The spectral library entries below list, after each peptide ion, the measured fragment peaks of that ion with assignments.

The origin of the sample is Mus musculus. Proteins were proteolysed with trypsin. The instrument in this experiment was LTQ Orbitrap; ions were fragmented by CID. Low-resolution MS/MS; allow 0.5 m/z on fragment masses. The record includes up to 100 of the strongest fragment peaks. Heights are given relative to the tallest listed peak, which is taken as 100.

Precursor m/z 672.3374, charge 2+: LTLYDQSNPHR
(373.3,14), (392.4,5), (408.4,14), (409.3,37) <y3>, (410.3,9) <y3 isotope>,
(425.4,5), (461.6,5), (463.7,6), (508.7,15), (523.4,14) <y4>,
(531.3,5), (544.3,5), (556.5,7), (557.7,8), (562.1,8),
(565.6,38) <y9 2+>, (566.4,6), (568.4,8), (572.5,9), (573.5,10),
(579.6,6), (584.4,7), (586.3,6), (591.1,6), (596.1,6),
(600.3,5), (603.5,12), (604.4,5), (606.2,9), (607.9,5),
(610.4,19) <y5>, (611.4,13), (612.3,5), (613.7,8), (615.1,7),
(616.0,15) <y10 2+>, (617.3,12), (618.5,17), (619.6,12), (620.7,8),
(621.5,7), (626.5,10), (627.6,12), (628.4,6), (630.3,10),
(631.3,7), (632.4,18), (633.3,11), (636.5,8), (637.4,10),
(640.7,12), (641.4,33), (642.6,7), (643.5,11), (644.5,7),
(646.1,17), (647.3,8), (649.4,10), (650.3,14), (651.2,15),
(653.5,59), (654.5,62), (655.5,57), (656.6,11), (657.7,8),
(659.8,13), (660.7,16), (662.2,25), (663.2,100) <parent-H2O 2+>, (664.1,63),
(665.2,7), (704.8,6), (721.5,5), (738.6,16) <y6>, (739.5,10) <y6 isotope>,
(742.5,6), (743.8,5), (757.8,5), (761.7,6), (774.6,6),
(777.3,6), (778.3,6), (794.3,6), (807.4,9), (842.6,5),
(853.6,35) <y7>, (854.5,12) <y7 isotope>, (870.8,6), (885.2,5), (900.5,6),
(918.8,7), (935.5,5) <b8>, (936.5,5), (943.4,5), (1016.5,17) <y8>,
(1017.5,13) <y8 isotope>, (1129.6,6) <y9>, (1130.6,6), (1169.7,12) <b10>, (1170.7,8) <b10 isotope>
Confidence in the match: confident

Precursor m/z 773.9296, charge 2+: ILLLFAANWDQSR
(340.4,13) <b3>, (443.5,15), (444.4,18), (453.5,20) <b4>, (470.8,27),
(471.7,23), (487.3,14), (505.3,33) <y4>, (506.3,13) <y4 isotope>, (516.5,15),
(538.1,13), (546.4,14), (558.8,22), (573.1,21), (600.4,14) <b5>,
(605.9,13), (627.5,12), (660.8,12), (671.5,27) <b6>, (674.6,26),
(675.7,18), (689.1,19), (691.5,32) <y5>, (692.6,22), (694.6,15),
(695.7,17), (697.3,17), (700.9,13), (708.5,15), (709.6,30),
(710.6,12), (716.2,25), (719.8,32), (723.1,18), (724.4,17),
(737.5,12), (739.8,21), (741.7,13), (742.7,45) <b7>, (743.6,30),
(746.0,15), (746.8,27), (747.7,24), (751.3,27), (752.0,13),
(755.4,36), (756.4,69), (757.1,32), (760.3,27), (761.3,18),
(762.7,20), (763.8,16), (764.9,41) <parent-H2O 2+>, (765.8,59), (803.2,19),
(804.8,12), (805.7,100) <y6>, (806.5,51) <y6 isotope>, (839.6,12) <b8-NH3>, (840.6,12),
(856.7,18) <b8>, (859.8,27), (875.3,12), (876.5,33) <y7>, (877.5,26),
(880.6,14), (889.5,26), (913.2,16), (916.9,20), (939.1,18),
(947.6,47) <y8>, (948.6,27) <y8 isotope>, (956.9,13), (964.3,35), (965.6,25),
(966.5,13), (968.5,12), (978.3,15), (979.7,13), (1000.9,15),
(1011.0,14), (1019.6,17), (1020.6,14), (1021.7,12), (1022.7,13),
(1026.1,23), (1034.1,12), (1042.8,19) <b9>, (1047.0,23), (1061.7,13),
(1074.1,12), (1077.5,45), (1078.4,22), (1094.7,78) <y9>, (1095.7,37) <y9 isotope>,
(1114.4,13), (1157.9,16) <b10>, (1208.7,12), (1285.7,16) <b11>, (1286.8,12) <b11 isotope>
Confidence in the match: probable